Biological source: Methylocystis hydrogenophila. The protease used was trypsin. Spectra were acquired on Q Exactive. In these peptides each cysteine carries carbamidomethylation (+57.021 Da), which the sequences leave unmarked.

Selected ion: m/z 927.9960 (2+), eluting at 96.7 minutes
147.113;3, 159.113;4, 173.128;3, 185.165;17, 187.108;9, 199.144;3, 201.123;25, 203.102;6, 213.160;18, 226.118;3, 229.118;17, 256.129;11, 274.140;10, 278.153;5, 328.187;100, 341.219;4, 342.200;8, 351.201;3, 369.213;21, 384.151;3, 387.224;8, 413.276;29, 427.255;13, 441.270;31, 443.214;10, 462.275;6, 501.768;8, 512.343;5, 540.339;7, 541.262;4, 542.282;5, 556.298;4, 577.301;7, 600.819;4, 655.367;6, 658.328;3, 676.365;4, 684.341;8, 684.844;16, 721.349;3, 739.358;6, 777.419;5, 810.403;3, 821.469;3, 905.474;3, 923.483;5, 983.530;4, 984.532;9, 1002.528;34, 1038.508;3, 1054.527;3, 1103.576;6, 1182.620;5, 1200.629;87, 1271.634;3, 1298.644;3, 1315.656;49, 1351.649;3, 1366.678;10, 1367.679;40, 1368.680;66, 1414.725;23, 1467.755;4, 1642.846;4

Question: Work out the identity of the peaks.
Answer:
| m/z | ion |
|---|---|
| 147.113 | y1+ |
| 278.153 | y2+ |
| 462.275 | y4+ |
| 577.301 | y5+ |
| 676.365 | y6+ |
| 777.419 | y7+ |
| 905.474 | y8+ |
| 1002.528 | y9+ |
| 501.768 | y9++ |
| 1103.576 | y10+ |
| 1200.629 | y11+ |
| 600.819 | y11++ |
| 1315.656 | y12+ |
| 658.328 | y12++ |
| 1414.725 | y13+ |
| 1642.846 | y15+ |
| 213.160 | b2+ |
| 328.187 | b3+ |
| 441.270 | b4+ |
| 540.339 | b5+ |
| 655.367 | b6+ |
| 1182.620 | y11-H2O+ |
| 185.165 | a2+ |
| 413.276 | a4+ |
| 512.343 | a5+ |
| 173.128 | int(TV-CO) |
| 201.123 | int(TV) |
| 226.118 | int(PQ) |
| 229.118 | int(LD) |
| 342.200 | int(LDI) |
| 443.214 | int(DIVD) |
| 541.262 | int(PQTVD) |

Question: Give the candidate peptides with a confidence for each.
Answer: VLDIVDPTPQTVDALMK
Chance of being right: 0.99
Next best: n/a
Apparently also in the isolation window: SVSLVPGNDYAFSINLR, 2+, precursor 926.48. Ions: b2+ 187.108, b3+ 274.140, b4+ 387.224, y8+ 983.530, y12+ 1366.678